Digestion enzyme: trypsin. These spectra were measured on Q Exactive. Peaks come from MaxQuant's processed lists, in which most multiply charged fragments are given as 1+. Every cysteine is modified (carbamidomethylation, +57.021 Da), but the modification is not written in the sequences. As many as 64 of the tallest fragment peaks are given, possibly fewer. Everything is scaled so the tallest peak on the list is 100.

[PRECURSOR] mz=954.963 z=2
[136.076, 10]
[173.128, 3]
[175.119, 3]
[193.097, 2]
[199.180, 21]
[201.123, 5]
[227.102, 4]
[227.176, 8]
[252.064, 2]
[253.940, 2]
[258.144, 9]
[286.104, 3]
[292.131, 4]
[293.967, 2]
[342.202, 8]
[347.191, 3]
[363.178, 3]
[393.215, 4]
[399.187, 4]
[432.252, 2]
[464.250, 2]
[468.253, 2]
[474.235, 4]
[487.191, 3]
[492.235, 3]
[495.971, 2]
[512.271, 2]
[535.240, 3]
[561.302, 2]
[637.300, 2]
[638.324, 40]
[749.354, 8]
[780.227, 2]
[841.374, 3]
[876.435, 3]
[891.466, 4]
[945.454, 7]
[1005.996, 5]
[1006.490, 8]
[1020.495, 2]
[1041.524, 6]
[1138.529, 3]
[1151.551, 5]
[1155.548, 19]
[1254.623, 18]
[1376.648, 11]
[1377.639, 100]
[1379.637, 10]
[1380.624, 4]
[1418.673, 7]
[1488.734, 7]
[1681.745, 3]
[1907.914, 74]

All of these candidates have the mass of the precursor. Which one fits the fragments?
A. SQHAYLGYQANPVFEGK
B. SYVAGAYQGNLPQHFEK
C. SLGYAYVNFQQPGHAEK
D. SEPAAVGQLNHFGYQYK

C, sequence SLGYAYVNFQQPGHAEK. Totals of matched b and y ions: 0 for A, 1 for B, 8 for C and 0 for D.

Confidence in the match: 0.99
Labelled peaks:
- 136.076: imm Y
- 173.128: a2
- 201.123: b2
- 258.144: b3
- 292.131: internal GYA
- 347.191: y3
- 363.178: internal PGHA
- 474.235: b5-18
- 637.300: b6-18
- 638.324: y6
- 749.354: y7-17
- 876.435: y8-18
- 1041.524: y9
- 1138.529: y10-17
- 1155.548: y10
- 1254.623: y11
- 1488.734: y13